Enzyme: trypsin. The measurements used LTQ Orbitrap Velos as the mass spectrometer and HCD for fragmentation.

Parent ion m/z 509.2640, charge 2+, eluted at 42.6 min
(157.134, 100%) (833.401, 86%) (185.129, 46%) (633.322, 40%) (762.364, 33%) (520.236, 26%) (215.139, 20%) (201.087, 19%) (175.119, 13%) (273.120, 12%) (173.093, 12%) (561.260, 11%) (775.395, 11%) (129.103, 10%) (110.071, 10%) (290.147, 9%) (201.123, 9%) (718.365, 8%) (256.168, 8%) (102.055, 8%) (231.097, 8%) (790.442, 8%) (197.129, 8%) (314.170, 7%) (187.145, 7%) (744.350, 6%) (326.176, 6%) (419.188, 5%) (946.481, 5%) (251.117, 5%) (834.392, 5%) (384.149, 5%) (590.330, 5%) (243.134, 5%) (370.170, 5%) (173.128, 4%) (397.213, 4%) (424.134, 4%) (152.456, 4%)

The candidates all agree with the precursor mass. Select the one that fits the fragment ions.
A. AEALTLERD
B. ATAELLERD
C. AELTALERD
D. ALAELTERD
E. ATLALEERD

ALAELTERD, labeled D.

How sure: 0.99
Labelled peaks: 102.055: imm. E, 157.134: a2, 173.093: int AE-CO, 185.129: b2, 187.145: int LT-CO, 197.129: int LT-H2O, 201.087: int AE, 215.139: int LT, 231.097: int TE, 243.134: int EL, 256.168: b3, 273.120: y2-NH3, 290.147: y2, 314.170: int LAE, 419.188: y3, 520.236: y4, 633.322: y5, 744.350: y6-H2O, 762.364: y6, 833.401: y7, 946.481: y8